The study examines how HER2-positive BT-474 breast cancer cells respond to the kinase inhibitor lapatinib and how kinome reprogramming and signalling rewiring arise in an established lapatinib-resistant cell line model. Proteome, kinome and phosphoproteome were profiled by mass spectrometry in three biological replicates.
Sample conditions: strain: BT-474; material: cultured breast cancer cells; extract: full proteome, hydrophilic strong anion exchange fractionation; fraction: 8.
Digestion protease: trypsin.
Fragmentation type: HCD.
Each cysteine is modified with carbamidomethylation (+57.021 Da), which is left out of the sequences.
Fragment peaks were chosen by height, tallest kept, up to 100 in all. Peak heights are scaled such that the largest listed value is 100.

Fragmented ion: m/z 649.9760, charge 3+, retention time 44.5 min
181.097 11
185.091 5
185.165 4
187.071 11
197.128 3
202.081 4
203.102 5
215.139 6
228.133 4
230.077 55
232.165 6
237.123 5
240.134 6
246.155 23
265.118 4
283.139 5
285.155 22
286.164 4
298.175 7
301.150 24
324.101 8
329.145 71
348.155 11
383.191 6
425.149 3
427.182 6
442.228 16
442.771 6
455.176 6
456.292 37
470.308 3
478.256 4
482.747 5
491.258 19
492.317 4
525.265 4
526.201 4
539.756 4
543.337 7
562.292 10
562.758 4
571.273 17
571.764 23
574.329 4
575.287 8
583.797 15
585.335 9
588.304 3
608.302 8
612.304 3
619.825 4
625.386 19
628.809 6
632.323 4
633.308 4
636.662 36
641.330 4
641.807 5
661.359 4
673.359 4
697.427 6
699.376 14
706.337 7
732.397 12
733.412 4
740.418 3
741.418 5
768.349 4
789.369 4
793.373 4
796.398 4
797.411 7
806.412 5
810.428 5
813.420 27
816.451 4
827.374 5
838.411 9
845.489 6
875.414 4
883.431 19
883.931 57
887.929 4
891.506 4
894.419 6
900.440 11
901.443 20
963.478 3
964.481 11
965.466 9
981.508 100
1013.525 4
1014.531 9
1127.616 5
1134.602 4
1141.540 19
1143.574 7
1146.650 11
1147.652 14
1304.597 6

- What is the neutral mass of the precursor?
  Computed: 1946.906 Da. Method: (m/z − 1.00728) × 3.

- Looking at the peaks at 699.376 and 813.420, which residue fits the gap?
  They sit 114.044 apart, and that matches asparagine (N) (residue mass 114.043).

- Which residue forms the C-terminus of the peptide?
  R (arginine).

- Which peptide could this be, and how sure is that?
  #1 (+43.01)-GEVITTYCPANNEPIAR (prob. 99%)

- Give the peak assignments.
  - 981.508: y9
- 329.145: b3
- 230.077: b2
- 456.292: y4
- 813.420: y7
- 301.150: a3
- 246.155: y2
- 491.258: y9++
- 1141.540: y10
- 571.273: y10++
- 442.228: b4
- 699.376: y6
- 964.481: y9-NH3
- 585.335: y5
- 324.101: YC internal
- 1304.597: y11
- 215.139: IT internal
- 237.123: TY-CO internal
- 283.139: PAN internal
- 203.102: TT internal
- 482.747: y9-NH3++
- 185.091: TT-H2O internal
- 789.369: b7-H2O
- 562.758: y10-NH3++
- 525.265: b5-H2O
- 796.398: y7-NH3
- 202.081: a2
- 265.118: TY internal
- 425.149: TYC internal
- 197.128: IT-H2O internal